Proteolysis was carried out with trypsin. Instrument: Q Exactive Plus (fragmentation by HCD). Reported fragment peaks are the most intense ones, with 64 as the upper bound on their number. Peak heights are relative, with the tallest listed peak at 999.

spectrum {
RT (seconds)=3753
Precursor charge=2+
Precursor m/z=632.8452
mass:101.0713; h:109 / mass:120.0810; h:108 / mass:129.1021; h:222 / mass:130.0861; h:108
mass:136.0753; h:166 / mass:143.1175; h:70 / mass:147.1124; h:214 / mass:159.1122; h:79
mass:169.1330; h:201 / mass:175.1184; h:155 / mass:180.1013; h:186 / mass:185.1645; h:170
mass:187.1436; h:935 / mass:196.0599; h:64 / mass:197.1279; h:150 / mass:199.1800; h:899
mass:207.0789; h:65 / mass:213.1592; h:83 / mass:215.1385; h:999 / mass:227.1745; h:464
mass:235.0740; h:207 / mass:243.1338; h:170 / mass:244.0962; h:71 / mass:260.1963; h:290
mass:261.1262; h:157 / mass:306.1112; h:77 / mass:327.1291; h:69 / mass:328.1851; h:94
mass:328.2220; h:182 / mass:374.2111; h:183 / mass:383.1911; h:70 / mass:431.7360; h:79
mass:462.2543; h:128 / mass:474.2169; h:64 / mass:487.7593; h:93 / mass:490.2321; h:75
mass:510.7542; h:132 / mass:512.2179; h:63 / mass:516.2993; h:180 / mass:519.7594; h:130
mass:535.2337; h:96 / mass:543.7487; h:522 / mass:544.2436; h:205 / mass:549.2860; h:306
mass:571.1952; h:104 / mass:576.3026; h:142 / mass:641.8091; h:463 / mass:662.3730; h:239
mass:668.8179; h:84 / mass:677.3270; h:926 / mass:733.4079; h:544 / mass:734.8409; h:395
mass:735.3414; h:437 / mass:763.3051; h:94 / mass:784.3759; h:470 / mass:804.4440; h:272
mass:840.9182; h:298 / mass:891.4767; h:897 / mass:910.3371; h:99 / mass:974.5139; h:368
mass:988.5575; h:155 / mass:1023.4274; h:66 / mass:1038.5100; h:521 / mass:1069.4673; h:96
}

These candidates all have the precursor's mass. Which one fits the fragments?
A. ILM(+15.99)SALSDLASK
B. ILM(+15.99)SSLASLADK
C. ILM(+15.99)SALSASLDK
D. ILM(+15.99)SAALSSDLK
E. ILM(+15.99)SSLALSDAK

ILM(+15.99)SAALSSDLK (D). Compare the matched b and y ions: 9 for A, 8 for B, 10 for C, 13 for D and 8 for E.

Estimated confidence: 99%
Labelled peaks: {"y1": 147.1124, "y2": 260.1963, "y4": 462.2543, "y5": 549.2860, "y6": 662.3730, "y7": 733.4079, "y8": 804.4440, "y9": 891.4767, "y10": 1038.5100, "y10(2+)": 519.7594, "y11(2+)": 576.3026, "b2": 227.1745, "b3": 374.2111, "y1-H2O": 129.1021, "y1-NH3": 130.0861, "y10-CH4SO": 974.5139, "y10-CH4SO(2+)": 487.7593, "y10-H2O(2+)": 510.7542, "a2": 199.1800, "internal M(+15.99)SA": 306.1112}